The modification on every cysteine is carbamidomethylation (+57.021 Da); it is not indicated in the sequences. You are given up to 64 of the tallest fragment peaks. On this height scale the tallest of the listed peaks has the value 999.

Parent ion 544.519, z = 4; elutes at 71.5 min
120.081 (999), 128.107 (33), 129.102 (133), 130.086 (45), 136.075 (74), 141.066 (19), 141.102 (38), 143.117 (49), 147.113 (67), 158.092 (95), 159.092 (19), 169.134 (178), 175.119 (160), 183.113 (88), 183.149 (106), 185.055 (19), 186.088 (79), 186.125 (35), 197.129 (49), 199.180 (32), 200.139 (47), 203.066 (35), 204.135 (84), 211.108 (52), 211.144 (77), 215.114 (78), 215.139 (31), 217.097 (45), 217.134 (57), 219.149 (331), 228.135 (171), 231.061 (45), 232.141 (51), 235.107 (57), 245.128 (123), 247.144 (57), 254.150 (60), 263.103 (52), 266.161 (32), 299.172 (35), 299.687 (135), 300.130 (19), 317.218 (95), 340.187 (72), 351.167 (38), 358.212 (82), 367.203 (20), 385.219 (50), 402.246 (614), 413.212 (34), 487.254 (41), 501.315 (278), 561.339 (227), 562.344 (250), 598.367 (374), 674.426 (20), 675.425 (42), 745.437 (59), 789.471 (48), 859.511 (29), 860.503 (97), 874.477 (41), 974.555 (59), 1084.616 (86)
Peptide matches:
#1 VFDDSDM[Oxidation]HKPLEFPVGLGR (very high)
Modified residues: oxidation on M7; Elemental formula: C97H147N25O30S; Calculated mass: 2174.0466 Da; Matched intensity: 69%; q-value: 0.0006; From protein: peptidylprolyl isomerase (TDE_2391, Q73JM6); Residues: 251-269; Measured neutral mass: 2174.047 Da; Residues the ladder does not order: V1-F2, D3-K9, P10-L11, G16-L17
Peaks accounted for:
120.081 999 F immonium
128.107 33 ?
129.102 133 ?
130.086 45 ?
136.075 74 ?
141.066 19 ?
141.102 38 ?
143.117 49 ?
147.113 67 ?
158.092 95 y(1)-17
159.092 19 ?
169.134 178 internal PV-28
175.119 160 y(1)
183.113 88 ?
183.149 106 internal PL-28
185.055 19 internal DS-18
186.088 79 ?
186.125 35 ?
197.129 49 internal PV
199.180 32 ?
200.139 47 ?
203.066 35 internal DS
204.135 84 ?
211.108 52 ?
211.144 77 internal PL
215.114 78 y(2)-17
215.139 31 ?
217.097 45 ?
217.134 57 internal FP-28
219.149 331 a(2)
228.135 171 internal GLG
231.061 45 internal DD
232.141 51 y(2)
235.107 57 internal FD-28
245.128 123 internal FP
247.144 57 b(2)
254.150 60 internal PVG
263.103 52 internal FD
266.161 32 internal HK
299.172 35 ?
299.687 135 y(6)^2+
300.130 19 ?
317.218 95 ?
340.187 72 internal PLE
351.167 38 ?
358.212 82 ?
367.203 20 ?
385.219 50 y(4)-17
402.246 614 y(4)
413.212 34 ?
487.254 41 internal PLEF
501.315 278 y(5)
561.339 227 ?
562.344 250 ?
598.367 374 y(6)
674.426 20 ?
675.425 42 ?
745.437 59 y(7)
789.471 48 ?
859.511 29 ?
860.503 97 ?
874.477 41 y(8)
974.555 59 ?
1084.616 86 y(10)

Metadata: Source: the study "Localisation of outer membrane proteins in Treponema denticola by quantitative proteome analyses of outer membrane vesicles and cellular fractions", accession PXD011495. The specimen is from Treponema denticola ATCC 35405. Experimental condition: strain: ATCC 35405. Digestion: trypsin. Mass spectrometer used: Q Exactive.